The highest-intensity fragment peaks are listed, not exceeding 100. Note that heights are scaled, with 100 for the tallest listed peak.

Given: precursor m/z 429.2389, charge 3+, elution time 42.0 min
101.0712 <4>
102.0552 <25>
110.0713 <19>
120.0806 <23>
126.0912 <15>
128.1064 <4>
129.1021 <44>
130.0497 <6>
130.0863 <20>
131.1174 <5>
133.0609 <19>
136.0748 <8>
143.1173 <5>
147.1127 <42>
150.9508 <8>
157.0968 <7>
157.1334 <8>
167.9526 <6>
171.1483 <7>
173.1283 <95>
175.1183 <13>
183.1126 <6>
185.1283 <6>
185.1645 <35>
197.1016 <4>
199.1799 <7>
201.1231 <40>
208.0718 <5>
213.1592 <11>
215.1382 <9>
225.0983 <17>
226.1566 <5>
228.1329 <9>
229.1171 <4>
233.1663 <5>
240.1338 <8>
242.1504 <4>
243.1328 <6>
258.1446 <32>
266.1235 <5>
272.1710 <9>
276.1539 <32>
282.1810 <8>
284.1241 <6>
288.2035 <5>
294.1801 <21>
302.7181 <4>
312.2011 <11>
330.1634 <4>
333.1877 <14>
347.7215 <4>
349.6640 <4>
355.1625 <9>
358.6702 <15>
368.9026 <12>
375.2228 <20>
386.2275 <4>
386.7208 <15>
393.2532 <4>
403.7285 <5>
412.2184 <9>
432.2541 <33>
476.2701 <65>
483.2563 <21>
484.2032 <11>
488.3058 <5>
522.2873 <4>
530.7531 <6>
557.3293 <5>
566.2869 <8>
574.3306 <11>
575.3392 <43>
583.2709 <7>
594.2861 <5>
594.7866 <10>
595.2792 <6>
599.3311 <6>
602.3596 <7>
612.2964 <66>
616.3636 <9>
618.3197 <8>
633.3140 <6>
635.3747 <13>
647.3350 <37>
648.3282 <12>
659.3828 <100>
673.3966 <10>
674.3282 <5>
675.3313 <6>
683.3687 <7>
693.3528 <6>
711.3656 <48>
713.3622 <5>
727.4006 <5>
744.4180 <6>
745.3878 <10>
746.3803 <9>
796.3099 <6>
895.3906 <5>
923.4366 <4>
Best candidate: KPGEAEVVTVEK (prob. 0.99)
Formula: C56H96N14O20
Precursor error: +1.8 ppm
Share of listed intensity explained: 37%
Bonds covered: 9 of 11
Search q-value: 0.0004
Taxon: Mus musculus
Marked peaks: [(102.0552, "Imm-E"), (129.1021, "y(1)-H2O"), (130.0863, "y(1)-NH3"), (147.1127, "y(1)"), (226.1566, "b(2)"), (258.1446, "y(2)-H2O"), (276.1539, "y(2)"), (284.1241, "int. PGE"), (330.1634, "int. TVE"), (355.1625, "int. PGEA"), (375.2228, "y(3)"), (412.2184, "b(4)"), (476.2701, "y(4)"), (483.2563, "b(5)"), (484.2032, "int. PGEAE"), (557.3293, "y(5)-H2O"), (575.3392, "y(5)"), (583.2709, "int. PGEAEV"), (594.2861, "b(6)-H2O"), (612.2964, "b(6)"), (683.3687, "a(7)"), (693.3528, "b(7)-H2O"), (711.3656, "b(7)")]
Further peaks fit a co-eluting peptide: VGAHGSEEGAVFK (3+), giving b(2) 157.0968, b(3) 228.1329, y(2) 294.1801, y(3) 393.2532, b(10) 895.3906, y(9) 923.4366

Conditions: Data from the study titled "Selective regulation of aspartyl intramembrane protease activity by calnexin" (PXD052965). organism=Mus musculus. Recorded for this sample: material: testis; treatment: immunoprecipitation with anti-SPPL2c beads; extract: 0.5% DDM lysate, on-bead tryptic digest. Digested with trypsin. The peptides were measured on Q Exactive HF.